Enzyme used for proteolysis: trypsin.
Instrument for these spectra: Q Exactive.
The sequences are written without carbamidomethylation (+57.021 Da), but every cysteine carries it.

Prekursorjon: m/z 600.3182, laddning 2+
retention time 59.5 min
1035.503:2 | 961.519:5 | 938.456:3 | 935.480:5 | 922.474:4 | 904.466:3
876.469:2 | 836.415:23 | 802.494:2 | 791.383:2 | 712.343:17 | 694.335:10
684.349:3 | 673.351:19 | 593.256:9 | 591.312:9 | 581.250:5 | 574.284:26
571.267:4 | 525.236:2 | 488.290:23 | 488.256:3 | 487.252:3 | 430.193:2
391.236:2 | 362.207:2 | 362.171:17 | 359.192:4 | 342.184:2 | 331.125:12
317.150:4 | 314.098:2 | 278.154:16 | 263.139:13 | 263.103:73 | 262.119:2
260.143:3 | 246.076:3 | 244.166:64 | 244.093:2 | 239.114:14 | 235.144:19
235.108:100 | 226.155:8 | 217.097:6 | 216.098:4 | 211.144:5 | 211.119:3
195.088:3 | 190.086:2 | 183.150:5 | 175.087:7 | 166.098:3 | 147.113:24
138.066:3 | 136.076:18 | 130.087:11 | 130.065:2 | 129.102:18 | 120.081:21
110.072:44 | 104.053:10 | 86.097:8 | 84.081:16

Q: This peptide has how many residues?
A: The peptide is 10 residues long.

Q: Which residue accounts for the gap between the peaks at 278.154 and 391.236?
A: The residue mass of leucine or isoleucine (L/I) is 113.084, which matches the gap of 113.082.

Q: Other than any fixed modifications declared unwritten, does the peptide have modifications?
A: No, there is none to report.

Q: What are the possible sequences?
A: HTCSILPLMK
Estimated probability: 0.99

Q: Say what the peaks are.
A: y1+ 147.11; y2+ 278.15; y3+ 391.24; y4+ 488.29; y8+ 961.52; b2+ 239.11; b6+ 712.34; b8+ 922.47; y1-H2O+ 129.10; y1-NH3+ 130.09; y2-H2O+ 260.14; b5-H2O+ 581.25; b6-H2O+ 694.34; b7-H2O+ 791.38; b8-H2O+ 904.47; b9-H2O+ 1035.50; a2+ 211.12; a6+ 684.35; precursor-H2O++ 591.31; internal PLM 342.18; immonium K-NH3 84.08; immonium L/I 86.10; immonium M 104.05; immonium H 110.07
Likely co-fragmented peptide: DFVYVSQDPK, charge 2, m/z 599.29; its peaks: y2+ 244.17; b2+ 263.10; y3+ 359.19; b3+ 362.17; y4+ 487.25; b4+ 525.24; y5+ 574.28; y6+ 673.35; y7+ 836.42; y8+ 935.48